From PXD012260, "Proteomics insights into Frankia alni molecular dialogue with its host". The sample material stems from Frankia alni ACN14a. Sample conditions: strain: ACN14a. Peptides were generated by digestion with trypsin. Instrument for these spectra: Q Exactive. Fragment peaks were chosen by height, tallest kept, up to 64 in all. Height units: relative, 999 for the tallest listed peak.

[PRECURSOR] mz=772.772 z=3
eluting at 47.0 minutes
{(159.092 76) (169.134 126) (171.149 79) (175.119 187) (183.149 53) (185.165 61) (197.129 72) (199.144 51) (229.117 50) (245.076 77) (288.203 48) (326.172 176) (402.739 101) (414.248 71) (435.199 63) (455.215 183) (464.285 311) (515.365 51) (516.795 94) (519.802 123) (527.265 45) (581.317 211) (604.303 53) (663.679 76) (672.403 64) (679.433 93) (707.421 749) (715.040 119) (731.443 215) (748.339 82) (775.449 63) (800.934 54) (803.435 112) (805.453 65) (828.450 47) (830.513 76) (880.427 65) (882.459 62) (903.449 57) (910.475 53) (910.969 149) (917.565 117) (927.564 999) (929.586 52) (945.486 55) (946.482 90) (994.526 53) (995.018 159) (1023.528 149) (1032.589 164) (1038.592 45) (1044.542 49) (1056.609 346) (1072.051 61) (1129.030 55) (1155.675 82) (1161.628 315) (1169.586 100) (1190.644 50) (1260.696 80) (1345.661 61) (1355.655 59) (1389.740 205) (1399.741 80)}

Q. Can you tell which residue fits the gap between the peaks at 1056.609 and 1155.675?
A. A gap of 99.066 fits valine (V), residue mass 99.068.

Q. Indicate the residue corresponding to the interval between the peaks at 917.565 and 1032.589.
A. The step is 115.024; aspartate (D) has residue mass 115.027 and matches it.

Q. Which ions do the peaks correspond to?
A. internal-PV-CO = 169.134, y(1) = 175.119, internal-PV = 197.129, internal-ID = 229.117, internal-DE = 245.076, internal-PID = 326.172, b(8)++ = 402.739, b(4) = 414.248, internal-PIDE = 455.215, y(8)++ = 464.285, y(4) = 515.365, b(10)++ = 516.795, y(9)-H2O++ = 519.802, b(11)++ = 581.317, b(7) = 707.421, y(6) = 731.443, y(14)++ = 805.453, y(7) = 830.513, b(9) = 917.565, y(8) = 927.564, b(10) = 1032.589, y(9)-H2O = 1038.592, y(9) = 1056.609, y(10) = 1155.675, b(11) = 1161.628, b(12) = 1260.696, b(13) = 1389.740, y(12) = 1399.741

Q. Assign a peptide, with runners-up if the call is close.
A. TGVRPPVPIDEVEPVSEIVKR
Probability correct: 0.99

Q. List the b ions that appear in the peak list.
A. b4, b7, b8, b9, b10, b11, b12 and b13.

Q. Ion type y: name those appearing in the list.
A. y1, y4, y6, y7, y8, y9, y10, y12 and y14.

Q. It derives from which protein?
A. Glutamate synthase, large subunit (gltB, Q0RFY3), residues 876 to 896.

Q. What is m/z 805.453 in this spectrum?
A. Assignment for m/z 805.453: y(14)++, i.e. the last 14 residues (PIDEVEPVSEIVKR), charge 2+.